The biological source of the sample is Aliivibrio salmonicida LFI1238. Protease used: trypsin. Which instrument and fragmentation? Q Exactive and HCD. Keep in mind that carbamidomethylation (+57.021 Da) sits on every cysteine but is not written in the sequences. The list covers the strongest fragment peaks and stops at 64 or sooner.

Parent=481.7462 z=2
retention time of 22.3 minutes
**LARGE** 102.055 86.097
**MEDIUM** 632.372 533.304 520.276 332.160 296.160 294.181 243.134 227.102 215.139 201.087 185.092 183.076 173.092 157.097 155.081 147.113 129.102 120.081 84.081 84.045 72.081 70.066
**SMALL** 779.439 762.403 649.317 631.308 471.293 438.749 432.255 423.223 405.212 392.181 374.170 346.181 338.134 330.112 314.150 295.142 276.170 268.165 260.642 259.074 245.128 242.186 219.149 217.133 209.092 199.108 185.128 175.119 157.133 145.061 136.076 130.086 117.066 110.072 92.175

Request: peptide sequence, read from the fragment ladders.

In neutral form, the 2+ precursor at m/z 481.7462 has a mass of 961.478 Da.

y series | from C-terminus | start H2O + H+ (19.018):
y1 147.113: +128.095 = K
y2 294.181: +147.068 = F
y3 423.223: +129.042 = E
y4 520.276: +97.053 = P
y5 649.317: +129.041 = E
y6 762.403: +113.086 = L/I
Between the last y ion and the whole peptide (MH+): 200.08 = a gap that fits A + E (order open)

That gives [gap 200.08]LEPEFK; these steps do not settle the rest. Any L could be I.

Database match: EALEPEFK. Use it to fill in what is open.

200.08 Da is EA, whose residues add up to 200.080.
Peptide mass: 961.476 Da (calculated).

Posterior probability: 99%
Peak annotations:
ion	m/z
P immonium	70.066
E-H2O immonium	84.045
K-NH3 immonium	84.081
L/I immonium	86.097
a(1)+	102.055
F immonium	120.081
y(1)-H2O+	129.102
y(1)-NH3+	130.086
y(1)+	147.113
internal AL-CO	157.133
a(2)+	173.092
b(2)-H2O+	183.076
internal AL	185.128
internal EP-CO	199.108
b(2)+	201.087
internal EP-H2O	209.092
internal LE-CO	215.139
internal EP	227.102
internal LE	243.134
y(4)++	260.642
y(2)-H2O+	276.170
y(2)+	294.181
b(3)-H2O+	296.160
internal PEF	374.170
y(3)-H2O+	405.212
y(3)+	423.223
y(4)+	520.276
y(5)-H2O+	631.308
y(5)+	649.317
y(6)+	762.403
Likely co-fragmented peptide: SPFVTSGIR [z=2] - y(1)+ 175.119, b(2)+ 185.092, b(3)+ 332.160, y(4)+ 432.255, y(5)+ 533.304, y(6)+ 632.372, y(7)+ 779.439